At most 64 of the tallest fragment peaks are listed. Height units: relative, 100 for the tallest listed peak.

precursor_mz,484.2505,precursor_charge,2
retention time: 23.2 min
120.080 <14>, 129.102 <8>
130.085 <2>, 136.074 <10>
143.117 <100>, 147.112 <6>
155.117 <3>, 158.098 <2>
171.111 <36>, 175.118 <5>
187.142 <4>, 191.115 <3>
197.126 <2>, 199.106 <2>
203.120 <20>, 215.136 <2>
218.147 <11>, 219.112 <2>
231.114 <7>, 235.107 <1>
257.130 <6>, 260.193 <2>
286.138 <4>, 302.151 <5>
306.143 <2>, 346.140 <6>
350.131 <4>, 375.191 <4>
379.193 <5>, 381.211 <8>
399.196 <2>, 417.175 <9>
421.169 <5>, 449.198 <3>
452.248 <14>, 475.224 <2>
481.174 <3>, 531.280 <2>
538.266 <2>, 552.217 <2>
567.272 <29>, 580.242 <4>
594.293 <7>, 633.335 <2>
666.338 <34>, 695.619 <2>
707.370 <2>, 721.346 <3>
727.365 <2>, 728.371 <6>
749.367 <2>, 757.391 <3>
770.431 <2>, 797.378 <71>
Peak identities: 147.112 y1; 218.147 y2; 381.211 y3; 452.248 y4; 567.272 y5; 666.338 y6; 797.378 y7; 399.196 y7^2; 171.111 b2; 302.151 b3; 129.102 y1-18; 130.085 y1-17; 143.117 a2; 203.120 int. VM-28; 231.114 int. VM; 235.107 int. AY; 286.138 int. VDA; 306.143 int. AYA; 346.140 int. MVD; 350.131 int. DAY; 417.175 int. MVDA; 421.169 int. DAYA; 449.198 int. VDAY; 136.074 immonium Y
Peptide call: AVMVDAYAK
Conf.: 0.99
PTMs: none | Chemical formula: C43H70N10O13S | Calculated monoisotopic mass: 966.4845 Da | Precursor error: +2.1 ppm | Backbone bonds with an ion: 7 of 8 | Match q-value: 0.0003 | Precursor neutral mass: 966.486 Da

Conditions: Peptides were generated by digestion with trypsin. MS/MS on Orbitrap Exploris 480, fragmentation by HCD.